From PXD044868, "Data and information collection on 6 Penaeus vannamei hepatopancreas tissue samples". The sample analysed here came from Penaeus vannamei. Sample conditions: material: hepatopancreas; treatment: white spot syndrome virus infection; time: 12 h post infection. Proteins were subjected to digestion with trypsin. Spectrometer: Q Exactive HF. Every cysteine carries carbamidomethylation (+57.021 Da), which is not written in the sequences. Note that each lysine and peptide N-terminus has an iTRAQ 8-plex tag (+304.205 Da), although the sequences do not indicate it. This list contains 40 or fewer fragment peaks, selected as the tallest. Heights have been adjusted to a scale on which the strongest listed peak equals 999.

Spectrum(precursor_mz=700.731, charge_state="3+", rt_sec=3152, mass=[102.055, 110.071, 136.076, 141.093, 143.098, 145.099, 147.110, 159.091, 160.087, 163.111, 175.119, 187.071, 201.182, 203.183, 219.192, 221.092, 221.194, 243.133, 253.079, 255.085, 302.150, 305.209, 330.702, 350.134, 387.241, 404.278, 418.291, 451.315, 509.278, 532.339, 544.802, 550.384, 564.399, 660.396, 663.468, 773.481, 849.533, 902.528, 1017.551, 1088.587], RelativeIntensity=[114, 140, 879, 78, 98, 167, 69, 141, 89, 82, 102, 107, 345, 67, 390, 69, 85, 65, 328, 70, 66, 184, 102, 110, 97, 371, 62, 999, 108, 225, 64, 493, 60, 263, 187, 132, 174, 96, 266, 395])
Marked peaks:
451.315,y1 +K
550.384,y2 +V
663.468,y3 +L
849.533,y5 +GE
404.278,b1 +V
532.339,b2 +Q
660.396,b3 +Q
773.481,b4 +L
902.528,b5 +E
1017.551,b6 +D
1088.587,b7 +A
187.071,internal-DA
221.092,internal-YG
243.133,internal-LE
350.134,internal-DAY
102.055,imm(E)
136.076,imm(Y)
Peptide call: VQQLEDAYGELVK
Chance of being right: 99%
Could also be: none
PTMs: only the fixed ones
Molecular formula: C80[13C]14H154N22[15N]2O29
Calculated mass: 2099.1724 Da
Share of listed intensity explained: 62%
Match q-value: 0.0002
Source protein: Spectrin beta chain (C7M84_024728, A0A423U089)
Residues: 608-620
Species: Penaeus vannamei
Residues the ladder does not order: G9-E10